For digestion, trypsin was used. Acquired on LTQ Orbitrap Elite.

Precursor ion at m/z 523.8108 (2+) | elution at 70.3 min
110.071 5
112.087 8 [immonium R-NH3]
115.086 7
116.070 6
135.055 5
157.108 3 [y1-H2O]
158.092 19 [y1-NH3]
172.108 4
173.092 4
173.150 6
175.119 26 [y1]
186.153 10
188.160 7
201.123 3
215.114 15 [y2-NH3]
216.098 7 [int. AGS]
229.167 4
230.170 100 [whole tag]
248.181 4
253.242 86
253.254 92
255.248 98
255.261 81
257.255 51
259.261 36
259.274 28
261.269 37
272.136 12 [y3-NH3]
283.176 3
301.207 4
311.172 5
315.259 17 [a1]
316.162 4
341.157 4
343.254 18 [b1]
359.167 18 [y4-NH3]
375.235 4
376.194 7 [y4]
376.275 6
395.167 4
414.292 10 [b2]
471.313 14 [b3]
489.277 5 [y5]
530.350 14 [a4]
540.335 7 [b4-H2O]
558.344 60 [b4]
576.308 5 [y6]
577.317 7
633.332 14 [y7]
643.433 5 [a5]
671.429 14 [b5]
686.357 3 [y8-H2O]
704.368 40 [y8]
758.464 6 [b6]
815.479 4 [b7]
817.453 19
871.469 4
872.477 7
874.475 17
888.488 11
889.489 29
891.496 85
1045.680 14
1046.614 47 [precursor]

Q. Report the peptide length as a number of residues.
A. Length: 9 residues.

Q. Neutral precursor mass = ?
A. Result 1045.607 Da; calc: (m/z − 1.00728) × 2.

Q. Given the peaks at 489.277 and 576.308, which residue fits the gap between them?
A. It works out to 87.031, which fits serine (S) (residue mass 87.032).

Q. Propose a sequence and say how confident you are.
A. [TMT6plex]-LAGSISGGR
Probability correct: 99%
Other possibilities: none

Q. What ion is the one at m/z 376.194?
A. That's y4 at m/z 376.194, in other words the last 4 residues (SGGR), charge 1+.

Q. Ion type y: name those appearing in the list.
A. y1, y4, y5, y6, y7 and y8.

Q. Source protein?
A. E3 UFM1-protein ligase 1-like N-terminal domain-containing protein (MGAL_10B083508, A0A8B6DA50), residues 229 to 237.